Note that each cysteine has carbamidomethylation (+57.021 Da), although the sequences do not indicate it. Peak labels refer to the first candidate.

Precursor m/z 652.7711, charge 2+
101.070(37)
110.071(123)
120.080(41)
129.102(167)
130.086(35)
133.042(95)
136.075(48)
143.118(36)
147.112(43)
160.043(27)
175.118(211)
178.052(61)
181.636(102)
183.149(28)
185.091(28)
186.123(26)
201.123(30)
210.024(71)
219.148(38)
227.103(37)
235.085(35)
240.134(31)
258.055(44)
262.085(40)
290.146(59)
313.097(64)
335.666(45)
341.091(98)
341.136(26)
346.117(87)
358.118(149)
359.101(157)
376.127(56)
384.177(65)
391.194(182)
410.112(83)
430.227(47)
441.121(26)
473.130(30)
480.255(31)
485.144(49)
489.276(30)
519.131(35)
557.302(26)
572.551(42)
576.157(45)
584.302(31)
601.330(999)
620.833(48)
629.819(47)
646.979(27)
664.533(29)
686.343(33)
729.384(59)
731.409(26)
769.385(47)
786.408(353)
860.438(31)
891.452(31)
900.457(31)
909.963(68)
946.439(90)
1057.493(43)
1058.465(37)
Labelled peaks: y1 +R (175.12); y2 +D (290.15); y3 +T (391.19); y5 +PI (601.33); y6 +Q (729.38); y7 +G (786.41); y8 +C (946.44); b2 +CN[Ammonia-loss] (258.06); b3 +T (359.10); b4 +C (519.13); b5 +G (576.16); y5-NH3 (584.30); y7-NH3 (769.39); b3-H2O (341.09); a1 (133.04); internal TC (262.09); internal CGQ (346.12); Imm-Q (101.07)
Best hit: CN[Ammonia-loss]TCGQPITDR - 0.75
Measured neutral mass: 1303.528 Da

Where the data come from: The sample under study is from Mus musculus. Sample details: material: keratinocytes; genotype: Cre-inducible TurboID-MAP3K1 transgenic. Digestion protease: trypsin. Run on Orbitrap Eclipse, fragmented with HCD.